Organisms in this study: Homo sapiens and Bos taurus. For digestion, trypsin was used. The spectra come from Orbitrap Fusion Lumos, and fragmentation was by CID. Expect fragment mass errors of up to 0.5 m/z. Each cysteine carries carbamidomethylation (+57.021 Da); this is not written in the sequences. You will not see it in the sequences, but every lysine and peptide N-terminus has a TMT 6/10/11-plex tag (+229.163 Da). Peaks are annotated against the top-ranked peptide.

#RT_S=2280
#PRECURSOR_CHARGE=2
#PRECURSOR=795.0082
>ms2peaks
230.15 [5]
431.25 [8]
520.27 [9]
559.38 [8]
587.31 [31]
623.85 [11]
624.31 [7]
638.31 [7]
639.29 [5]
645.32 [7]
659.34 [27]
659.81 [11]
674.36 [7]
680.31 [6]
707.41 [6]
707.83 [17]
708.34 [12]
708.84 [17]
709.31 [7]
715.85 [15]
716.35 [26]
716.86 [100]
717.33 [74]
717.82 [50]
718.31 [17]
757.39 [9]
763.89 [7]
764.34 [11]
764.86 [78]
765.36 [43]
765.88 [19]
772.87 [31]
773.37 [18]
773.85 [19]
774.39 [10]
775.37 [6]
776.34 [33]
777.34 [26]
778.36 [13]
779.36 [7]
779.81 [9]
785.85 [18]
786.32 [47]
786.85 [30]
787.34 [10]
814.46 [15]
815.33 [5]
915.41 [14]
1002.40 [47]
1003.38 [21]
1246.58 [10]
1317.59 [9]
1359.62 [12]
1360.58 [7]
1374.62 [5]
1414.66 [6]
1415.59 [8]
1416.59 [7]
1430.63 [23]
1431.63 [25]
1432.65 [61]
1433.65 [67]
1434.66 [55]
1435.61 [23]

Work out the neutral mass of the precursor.
1588.002 Da, i.e. (m/z − 1.00728) × 2.

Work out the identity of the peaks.
757.39	y5
814.46	y6 +G
915.41	y7 +T
1002.40	y8 +S
587.31	b1 +K
674.36	b2 +S
1246.58	b6
1414.66	b8 +AP
559.38	a1
786.32	prec-H2O^2+
786.85	prec-NH3^2+
815.33	y6 isotope
1003.38	y8 isotope

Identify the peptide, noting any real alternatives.
KSTGGKAPR (secure, 99%)

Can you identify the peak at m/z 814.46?
What appears at m/z 814.46 is y6, namely the last 6 residues (GGKAPR), charge 1+.

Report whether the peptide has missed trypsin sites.
2, on the C-terminal side of K1 and K6.

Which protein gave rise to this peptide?
Histone H3.3 (H3-3A, P84243, Homo sapiens), residues 10 to 18; number of other genes with the same peptide: 12.

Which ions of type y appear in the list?
y5, y6, y7 and y8.